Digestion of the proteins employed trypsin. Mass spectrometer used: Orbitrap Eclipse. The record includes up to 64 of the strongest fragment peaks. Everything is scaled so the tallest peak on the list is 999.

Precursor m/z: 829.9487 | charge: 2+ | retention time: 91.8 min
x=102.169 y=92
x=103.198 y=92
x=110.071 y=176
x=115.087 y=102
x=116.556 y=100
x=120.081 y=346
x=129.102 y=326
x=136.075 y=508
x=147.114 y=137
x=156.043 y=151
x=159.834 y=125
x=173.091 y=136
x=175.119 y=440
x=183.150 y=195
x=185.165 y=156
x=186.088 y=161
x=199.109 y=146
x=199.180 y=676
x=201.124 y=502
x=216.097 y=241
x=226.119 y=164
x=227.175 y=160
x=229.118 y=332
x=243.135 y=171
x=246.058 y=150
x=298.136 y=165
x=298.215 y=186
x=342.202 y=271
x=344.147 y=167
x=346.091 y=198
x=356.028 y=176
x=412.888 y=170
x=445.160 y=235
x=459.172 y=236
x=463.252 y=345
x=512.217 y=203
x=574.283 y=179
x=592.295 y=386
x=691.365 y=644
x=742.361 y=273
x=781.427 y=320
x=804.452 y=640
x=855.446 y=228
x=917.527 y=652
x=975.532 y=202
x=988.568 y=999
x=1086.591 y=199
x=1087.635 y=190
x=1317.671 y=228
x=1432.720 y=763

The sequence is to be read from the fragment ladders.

The precursor ion (m/z 829.9487, charge 2+) has a neutral mass of 1657.883 Da.

Here is the y series, read from the C-terminus and starting from water plus a proton (19.018):
y1 147.114: +128.096 = K
y ion 463.252: +316.138 = a gap that may be C(+57.02) + R (this step gives no order)
y ion 592.295: +129.043 = E
y ion 691.365: +99.070 = V
y ion 804.452: +113.087 = L/I
y ion 917.527: +113.075 = L/I
y ion 988.568: +71.041 = A
y ion 1087.635: +99.067 = V
y ion 1432.720: +345.085 = an open gap
MH+ minus the last y ion: 226.17 = a mass that would fit L/I + L/I

Reading the b ions from the N-terminus, with a proton (1.007) as the start:
b2 227.175: +226.168 = a mass that would fit L/I + L/I
b3 342.202: +115.027 = D
b ion 742.361: +400.159 = an open gap
b ion 855.446: +113.085 = L/I

Joining the ladders at b 342.202 and y 1087.635: 230.06 = a mass that would fit D + D

These singly charged ions give only part of the sequence: <226.168>D<230.06>VALLVE<316.138>K. Mass does not tell L from I, so L stands for either.

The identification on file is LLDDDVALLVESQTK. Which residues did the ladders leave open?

LL accounts for the 226.168 gap (calc. 226.168).
DD accounts for the 230.06 gap (calc. 230.054).
SQT accounts for the 316.138 gap (calc. 316.138).
Calculated mass 1657.877 Da; observed 1657.883 Da.

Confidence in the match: 99%
Fragment matches: [(147.114, "y1"), (463.252, "y4"), (592.295, "y5"), (691.365, "y6"), (804.452, "y7"), (917.527, "y8"), (988.568, "y9"), (1087.635, "y10"), (1432.720, "y13"), (227.175, "b2"), (342.202, "b3"), (742.361, "b7"), (855.446, "b8"), (129.102, "y1-H2O"), (574.283, "y5-H2O"), (199.180, "a2"), (201.124, "internal LD-CO"), (216.097, "internal SQ"), (229.118, "internal LD"), (298.215, "internal ALL"), (344.147, "internal LDD"), (346.091, "internal DDD"), (445.160, "internal DDDV"), (459.172, "internal LDDD")]